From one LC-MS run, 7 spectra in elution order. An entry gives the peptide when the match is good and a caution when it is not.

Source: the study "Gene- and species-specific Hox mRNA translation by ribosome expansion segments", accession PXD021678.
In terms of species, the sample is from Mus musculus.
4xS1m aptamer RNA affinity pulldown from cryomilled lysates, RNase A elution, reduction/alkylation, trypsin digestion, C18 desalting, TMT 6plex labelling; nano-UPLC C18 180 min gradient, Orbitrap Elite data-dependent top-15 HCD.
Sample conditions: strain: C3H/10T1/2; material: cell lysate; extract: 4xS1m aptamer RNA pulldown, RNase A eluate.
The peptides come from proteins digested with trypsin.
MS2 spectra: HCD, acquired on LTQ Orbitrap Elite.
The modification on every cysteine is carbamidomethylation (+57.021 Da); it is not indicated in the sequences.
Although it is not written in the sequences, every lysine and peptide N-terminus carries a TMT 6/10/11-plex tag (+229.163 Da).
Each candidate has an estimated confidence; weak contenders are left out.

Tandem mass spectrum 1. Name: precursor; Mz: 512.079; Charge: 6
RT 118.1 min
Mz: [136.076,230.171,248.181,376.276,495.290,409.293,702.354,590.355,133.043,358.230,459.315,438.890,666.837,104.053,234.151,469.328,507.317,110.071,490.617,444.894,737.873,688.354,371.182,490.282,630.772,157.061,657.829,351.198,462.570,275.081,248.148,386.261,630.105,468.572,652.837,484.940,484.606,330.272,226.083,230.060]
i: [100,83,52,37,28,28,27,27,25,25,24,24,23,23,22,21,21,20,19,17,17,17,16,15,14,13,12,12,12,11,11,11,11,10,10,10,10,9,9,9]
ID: unknown

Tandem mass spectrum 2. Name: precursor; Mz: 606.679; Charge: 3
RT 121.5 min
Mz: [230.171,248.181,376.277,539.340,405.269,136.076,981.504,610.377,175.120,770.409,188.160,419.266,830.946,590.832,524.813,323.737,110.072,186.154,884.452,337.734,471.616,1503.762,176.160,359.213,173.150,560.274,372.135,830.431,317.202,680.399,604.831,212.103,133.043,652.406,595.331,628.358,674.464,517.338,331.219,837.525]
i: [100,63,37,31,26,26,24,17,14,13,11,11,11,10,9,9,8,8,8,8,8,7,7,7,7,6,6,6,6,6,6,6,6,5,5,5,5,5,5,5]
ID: SKYPNCAYK
Confidence: firm
Chemical formula: C74[13C]12H135N16[15N]3O21S
Theoretical neutral mass: 1817.0114 Da
Matched intensity: 56%
Bond coverage: 8 of 8
Protein: Ribonuclease pancreatic (RNASE1, P61823)
Assignments:
immonium C(cam)	133.043
immonium Y	136.076
tag ion	230.171
b1	317.202
b2 2+	337.734
internal PNC	372.135
y1	376.277
b3 2+	419.266
b5 2+	524.813
y2	539.340
b6 2+	604.831
y3	610.377
b2	674.464
y4	770.409
b3	837.525
y5	884.452
y6	981.504

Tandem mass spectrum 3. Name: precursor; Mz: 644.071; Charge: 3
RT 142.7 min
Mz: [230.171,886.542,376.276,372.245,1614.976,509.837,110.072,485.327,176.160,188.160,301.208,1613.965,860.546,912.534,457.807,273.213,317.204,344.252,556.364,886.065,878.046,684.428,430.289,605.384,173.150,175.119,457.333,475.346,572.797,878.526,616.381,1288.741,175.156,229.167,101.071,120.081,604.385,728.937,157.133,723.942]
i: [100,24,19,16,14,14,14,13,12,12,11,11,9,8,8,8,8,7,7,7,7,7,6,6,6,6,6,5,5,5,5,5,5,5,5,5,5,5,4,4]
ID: AAIAQLN[Deamidated]GKEVK
Confidence: firm
Chemical formula: C78[13C]12H155N18[15N]3O24
Theoretical neutral mass: 1929.1867 Da
Matched intensity: 54%
Bond coverage: 9 of 11
Protein: RNA-binding protein 14 (Rbm14, Q8C2Q3)
Assignments:
immonium Q	101.071
tag ion	230.171
a1	273.213
b1	301.208
a2	344.252
b2	372.245
y1	376.276
a3	457.333
y2	475.346
b3	485.327
y5 2+	509.837
b4	556.364
y3	604.385
b5	684.428
b7	912.534

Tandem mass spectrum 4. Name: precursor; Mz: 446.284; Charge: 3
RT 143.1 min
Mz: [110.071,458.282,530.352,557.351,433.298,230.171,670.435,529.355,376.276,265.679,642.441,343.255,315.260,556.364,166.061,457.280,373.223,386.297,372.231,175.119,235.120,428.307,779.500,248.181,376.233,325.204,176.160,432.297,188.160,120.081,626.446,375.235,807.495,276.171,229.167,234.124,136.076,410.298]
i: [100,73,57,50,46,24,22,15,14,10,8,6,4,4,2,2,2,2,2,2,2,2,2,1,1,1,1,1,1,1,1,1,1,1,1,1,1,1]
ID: IDVLHPGK
Confidence: firm
Chemical formula: C56[13C]8H107N13[15N]2O15
Theoretical neutral mass: 1335.8280 Da
Matched intensity: 93%
Bond coverage: 7 of 7
Protein: Small ribosomal subunit protein eS24 (Rps24, P62849)
Assignments:
immonium H	110.071
tag ion	230.171
internal HP	235.120
y3 2+	265.679
a1	315.260
b1	343.255
y1	376.276
y2	433.298
b2	458.282
a3	529.355
y3	530.352
b3	557.351
a4	642.441
b4	670.435
a5	779.500
b5	807.495

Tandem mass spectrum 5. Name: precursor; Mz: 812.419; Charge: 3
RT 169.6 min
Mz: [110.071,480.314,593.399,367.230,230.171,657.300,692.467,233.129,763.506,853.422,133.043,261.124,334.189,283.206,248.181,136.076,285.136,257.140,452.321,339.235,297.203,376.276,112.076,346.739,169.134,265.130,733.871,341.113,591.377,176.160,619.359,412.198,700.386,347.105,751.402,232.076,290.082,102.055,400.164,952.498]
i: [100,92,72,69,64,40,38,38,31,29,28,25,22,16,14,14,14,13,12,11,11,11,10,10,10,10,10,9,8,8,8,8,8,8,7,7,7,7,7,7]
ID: HIIVACEGNPYVPVHFD[Dehydrated]ASV
Confidence: speculative
Other possibilities: HIIVACEGNPYVPVHFDAS[Dehydrated]V [speculative]
Assignments, taking the likeliest candidate:
immonium E	102.055
immonium H	110.071
immonium C(cam)	133.043
immonium Y	136.076
tag ion	230.171
internal AC	232.076
internal PY-CO	233.129
internal HF-CO	257.140
internal PY	261.124
internal HF	285.136
internal CE	290.082
b3 2+	297.203
internal PVH	334.189
a1	339.235
b4 2+	346.739
internal CEG	347.105
b1	367.230
a2	452.321
b2	480.314
b3	593.399
y6	657.300
b4	692.467
b11-NH3 2+	733.871
b5	763.506
y8	853.422
y9	952.498

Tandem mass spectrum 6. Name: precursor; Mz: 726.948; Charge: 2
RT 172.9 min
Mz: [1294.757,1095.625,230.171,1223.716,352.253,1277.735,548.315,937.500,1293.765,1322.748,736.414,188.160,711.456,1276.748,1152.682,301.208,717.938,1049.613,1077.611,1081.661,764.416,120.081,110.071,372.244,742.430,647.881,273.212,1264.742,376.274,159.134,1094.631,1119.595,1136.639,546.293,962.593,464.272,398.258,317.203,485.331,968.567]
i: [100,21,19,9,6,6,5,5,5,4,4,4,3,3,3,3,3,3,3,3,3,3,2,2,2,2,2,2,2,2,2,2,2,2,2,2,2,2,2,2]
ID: AALQELLSK plus a sodium ion in place of a proton (+21.982 Da), site not determined
Confidence: tentative
Assignments:
tag ion	230.171
a1	273.212
b1	301.208
b2	372.244
y1	376.274
b3	485.331
p-H2O 2+	717.938
a5	736.414
b5	764.416
y6	968.567
b8	1077.611
y7	1081.661
y8	1152.682

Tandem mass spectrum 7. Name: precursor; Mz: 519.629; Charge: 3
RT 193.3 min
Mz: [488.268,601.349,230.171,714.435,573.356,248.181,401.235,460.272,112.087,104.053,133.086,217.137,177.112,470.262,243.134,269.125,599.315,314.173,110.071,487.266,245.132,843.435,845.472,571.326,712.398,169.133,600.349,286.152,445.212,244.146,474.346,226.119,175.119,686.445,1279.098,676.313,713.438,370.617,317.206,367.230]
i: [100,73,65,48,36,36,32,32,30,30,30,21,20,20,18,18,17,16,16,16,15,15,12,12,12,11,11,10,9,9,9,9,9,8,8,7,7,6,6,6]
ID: GNSIIMLEALE[Dehydrated]R
Confidence: good
Chemical formula: C65[13C]4H118N17[15N]O20S
Theoretical neutral mass: 1555.8595 Da
Matched intensity: 75%
Bond coverage: 8 of 11
Protein: Small nuclear ribonucleoprotein G (Snrpg, P62309)
Assignments:
immonium M	104.053
immonium R-NH3	112.087
y1	175.119
internal IM-CO	217.137
tag ion	230.171
internal LE	243.134
internal IM	245.132
y2-NH3	269.125
y2	286.152
internal LEA	314.173
b2	401.235
internal MLEA	445.212
a3	460.272
b3-H2O	470.262
b3	488.268
a4	573.356
y5	599.315
b4	601.349
a5	686.445
y6	712.398
b5	714.435
y7	843.435
b6	845.472